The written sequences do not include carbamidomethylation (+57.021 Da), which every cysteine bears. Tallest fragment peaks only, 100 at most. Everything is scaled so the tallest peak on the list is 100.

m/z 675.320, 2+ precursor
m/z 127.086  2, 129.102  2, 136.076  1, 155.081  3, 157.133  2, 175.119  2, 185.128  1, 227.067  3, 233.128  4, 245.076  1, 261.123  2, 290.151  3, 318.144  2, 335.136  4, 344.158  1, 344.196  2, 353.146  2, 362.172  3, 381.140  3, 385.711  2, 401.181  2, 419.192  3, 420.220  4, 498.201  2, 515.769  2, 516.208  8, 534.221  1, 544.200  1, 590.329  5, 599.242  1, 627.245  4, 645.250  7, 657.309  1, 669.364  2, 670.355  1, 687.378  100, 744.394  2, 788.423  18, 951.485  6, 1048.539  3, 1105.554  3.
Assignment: EDGPYTPGLSASR
Match probability: 99%
Mods: none | Molecular formula: C57H88N16O22 | Calculated monoisotopic mass: 1348.6259 Da | Explained intensity: 84% | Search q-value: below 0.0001 | Taxon: Sordaria macrospora | Order taken from the database: E1-D2, G8-L9, S10-S12
Peaks accounted for: 687.378: y7, 788.423: y8, 645.250: b6-H2O, 951.485: y9, 590.329: y6, 420.220: y4, 233.128: internal PY-CO, 362.172: internal PYT, 1105.554: y11, 155.081: internal GP, 381.140: b4-H2O, 1048.539: y10, 227.067: b2-H2O, 419.192: internal GPYT, 318.144: internal GPY, 127.086: internal GP-CO, 515.769: y10-H2O++, 261.123: internal PY, 669.364: y7-H2O, 175.119: y1, 385.711: y8-H2O++, 344.196: y7++, 136.076: Y immonium, 245.076: b2, 344.158: internal PYT-H2O, 544.200: b5-H2O, 670.355: y7-NH3

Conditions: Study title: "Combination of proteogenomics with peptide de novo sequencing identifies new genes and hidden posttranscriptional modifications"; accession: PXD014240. Species of origin: Sordaria macrospora. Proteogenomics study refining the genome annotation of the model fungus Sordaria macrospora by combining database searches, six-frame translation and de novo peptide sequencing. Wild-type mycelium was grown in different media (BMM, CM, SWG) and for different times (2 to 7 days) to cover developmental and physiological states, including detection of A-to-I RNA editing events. Conditions of this sample: strain: R19027 (wild type); genotype: wild type; genome: PRJNA391581; material: mycelium; time: 7 days; medium: BMM liquid medium; method: trypsin digestion, pH 8. The protease here was trypsin.